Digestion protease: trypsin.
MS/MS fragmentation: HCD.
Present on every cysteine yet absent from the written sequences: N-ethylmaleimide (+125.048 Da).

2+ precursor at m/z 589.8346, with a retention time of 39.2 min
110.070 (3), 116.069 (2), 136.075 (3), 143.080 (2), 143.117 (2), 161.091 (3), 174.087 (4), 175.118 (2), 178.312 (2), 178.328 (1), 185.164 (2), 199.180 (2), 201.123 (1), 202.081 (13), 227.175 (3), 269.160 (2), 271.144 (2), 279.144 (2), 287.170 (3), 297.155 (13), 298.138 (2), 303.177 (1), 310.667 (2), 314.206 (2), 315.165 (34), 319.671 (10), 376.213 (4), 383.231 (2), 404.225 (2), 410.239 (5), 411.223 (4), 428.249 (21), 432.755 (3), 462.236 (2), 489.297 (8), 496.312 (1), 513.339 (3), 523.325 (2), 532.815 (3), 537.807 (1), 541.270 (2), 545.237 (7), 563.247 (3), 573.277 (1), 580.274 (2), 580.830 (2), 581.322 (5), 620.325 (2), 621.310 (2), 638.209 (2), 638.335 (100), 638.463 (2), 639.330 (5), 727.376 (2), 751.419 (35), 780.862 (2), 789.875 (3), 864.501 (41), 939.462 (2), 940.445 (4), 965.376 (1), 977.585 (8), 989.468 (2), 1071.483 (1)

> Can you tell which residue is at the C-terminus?
R, arginine.

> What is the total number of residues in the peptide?
11 residues.

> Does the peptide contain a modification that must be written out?
No reportable modification.

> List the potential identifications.
NSILLPHTAGR (99%)

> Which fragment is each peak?
y6 638.34, y8 864.50, y7 751.42, b3 315.17, b4 428.25, b3-H2O 297.16, b2 202.08, y6(2+) 319.67, y9 977.59, y9(2+) 489.30, b4-H2O 410.24, precursor-NH3(2+) 581.32, a2 174.09, b4-NH3 411.22, y7(2+) 376.21, y10(2+) 532.82, a3 287.17, int. IL 227.18, y8(2+) 432.76, imm(H) 110.07, precursor-H2O(2+) 580.83, y4 404.23, b3-NH3 298.14, b5-H2O 523.33, int. IL-CO 199.18, y1 175.12, y5(2+) 271.14, y6-NH3 621.31, y6-H2O(2+) 310.67, int. SIL 314.21, y6-H2O 620.33, y3 303.18, int. SI 201.12

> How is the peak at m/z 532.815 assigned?
The peak at m/z 532.815 belongs to y10(2+), i.e. the last 10 residues (SILLPHTAGR), charge 2+.

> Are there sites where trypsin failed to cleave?
None were missed.